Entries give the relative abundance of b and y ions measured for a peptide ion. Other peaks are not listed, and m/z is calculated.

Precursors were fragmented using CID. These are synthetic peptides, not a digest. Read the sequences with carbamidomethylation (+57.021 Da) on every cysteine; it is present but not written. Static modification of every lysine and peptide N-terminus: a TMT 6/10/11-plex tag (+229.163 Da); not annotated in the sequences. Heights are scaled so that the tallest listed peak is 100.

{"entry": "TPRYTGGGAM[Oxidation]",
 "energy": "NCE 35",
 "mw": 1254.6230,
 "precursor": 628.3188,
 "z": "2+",
 "data": [[545.796,100,"b9++"],[925.420,64,"y9"],[331.218,42,"b1"],[1090.584,19,"b9"],[510.277,13,"b8++"],[584.372,12,"b3"],[424.745,9,"b5++"],[962.526,9,"b7"],[408.155,6,"y5"],[453.256,6,"b6++"],[509.202,6,"y6"],[747.435,6,"b4"],[481.766,5,"b7++"],[672.266,5,"y7"],[1019.547,5,"b8"],[237.090,4,"y2"],[351.133,4,"y4"],[848.483,4,"b5"],[905.504,4,"b6"],[463.213,3,"y9++"],[294.112,2,"y3"],[828.367,2,"y8"],[428.271,1,"b2"]]}

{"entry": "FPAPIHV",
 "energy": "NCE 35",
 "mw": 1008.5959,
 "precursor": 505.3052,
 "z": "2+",
 "data": [[446.766,100,"b6++"],[755.465,83,"b5"],[255.145,23,"y2"],[545.328,14,"b3"],[377.239,7,"b1"],[465.282,5,"y4"],[633.372,5,"y6"],[642.381,1,"b4"]]}

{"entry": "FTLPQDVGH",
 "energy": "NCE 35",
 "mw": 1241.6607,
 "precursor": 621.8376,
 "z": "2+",
 "data": [[1087.599,100,"b8"],[931.509,90,"b6"],[1030.577,86,"b7"],[591.370,70,"b3"],[652.305,30,"y6"],[312.167,29,"y3"],[213.098,27,"y2"],[816.482,17,"b5"],[478.286,11,"b2"],[427.194,9,"y4"],[377.239,7,"b1"],[555.252,6,"y5"],[688.423,6,"b4"],[866.437,5,"y8"],[765.389,4,"y7"],[214.100,2,"y4++"],[383.198,1,"y7++"],[433.722,1,"y8++"]]}

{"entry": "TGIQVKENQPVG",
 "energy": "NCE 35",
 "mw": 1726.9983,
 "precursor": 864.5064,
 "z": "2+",
 "data": [[728.450,100,"b5"],[826.990,60,"b11++"],[664.901,28,"b8++"],[777.456,18,"b10++"],[607.879,14,"b7++"],[1000.562,10,"y7"],[629.382,9,"b4"],[543.358,7,"b6++"],[1456.852,7,"b9"],[501.323,6,"b3"],[1099.631,6,"y8"],[1227.689,6,"y9"],[1328.794,5,"b8"],[388.239,4,"b2"],[1085.708,4,"b6"],[1397.795,4,"y11"],[1214.751,3,"b7"],[272.160,2,"y3"],[331.218,2,"b1"],[1553.905,2,"b10"],[1340.774,1,"y10"]]}